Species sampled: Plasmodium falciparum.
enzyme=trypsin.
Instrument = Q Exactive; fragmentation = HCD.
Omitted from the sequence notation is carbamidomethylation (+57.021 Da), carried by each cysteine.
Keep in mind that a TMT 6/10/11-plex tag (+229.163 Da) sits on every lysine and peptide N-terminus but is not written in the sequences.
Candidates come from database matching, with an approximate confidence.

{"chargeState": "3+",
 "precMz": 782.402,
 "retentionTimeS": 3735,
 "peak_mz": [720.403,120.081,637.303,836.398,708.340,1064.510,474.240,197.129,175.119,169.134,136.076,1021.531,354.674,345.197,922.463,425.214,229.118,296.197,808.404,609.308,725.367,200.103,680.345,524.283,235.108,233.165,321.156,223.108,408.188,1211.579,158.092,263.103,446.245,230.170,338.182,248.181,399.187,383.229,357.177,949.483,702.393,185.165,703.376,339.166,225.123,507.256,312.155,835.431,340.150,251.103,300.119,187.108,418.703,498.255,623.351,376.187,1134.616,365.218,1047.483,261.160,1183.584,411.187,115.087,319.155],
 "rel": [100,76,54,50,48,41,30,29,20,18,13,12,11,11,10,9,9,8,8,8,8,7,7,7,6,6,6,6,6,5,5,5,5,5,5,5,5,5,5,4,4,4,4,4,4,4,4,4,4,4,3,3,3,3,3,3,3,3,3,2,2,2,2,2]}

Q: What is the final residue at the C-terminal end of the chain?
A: Arginine (R).

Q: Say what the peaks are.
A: 175.119 [y1+]; 338.182 [y2+]; 425.214 [y3+]; 524.283 [y4+]; 623.351 [y5+]; 720.403 [y6+]; 835.431 [y7+]; 922.463 [y8+]; 1021.531 [y9+]; 1134.616 [y10+]; 345.197 [b1+]; 474.240 [b2+]; 637.303 [b3+]; 708.340 [b4+]; 836.398 [b5+]; 949.483 [b6+]; 1064.510 [b7+]; 1211.579 [b8+]; 158.092 [y1-NH3+]; 321.156 [y2-NH3+]; 408.188 [y3-NH3+]; 507.256 [y4-NH3+]; 702.393 [y6-H2O+]; 703.376 [y6-NH3+]; 1047.483 [b7-NH3+]; 446.245 [a2+]; 609.308 [a3+]; 680.345 [a4+]; 808.404 [a5+]; 1183.584 [a8+]; 169.134 [int. PV-CO]; 187.108 [int. VS]; 197.129 [int. PV]; 200.103 [int. AQ]; 223.108 [int. SY-CO]; 229.118 [int. ID]; 233.165 [int. FI-CO]; 235.108 [int. YA]; 251.103 [int. SY]; 261.160 [int. FI]; 263.103 [int. DF]; 296.197 [int. PVV]; 300.119 [int. SDP]; 312.155 [int. DPV]; 357.177 [int. QID]; 376.187 [int. IDF]; 383.229 [int. PVVS]; 399.187 [int. VSDP]; 120.081 [imm(F)]; 136.076 [imm(Y)]; 230.170 [tag ion]

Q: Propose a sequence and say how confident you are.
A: DEYAQIDFIVSDPVVSYR - high

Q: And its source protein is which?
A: Elongation factor 2 (Q9NDT2), residues 508 to 525.

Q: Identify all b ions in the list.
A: b1, b2, b3, b4, b5, b6, b7 and b8.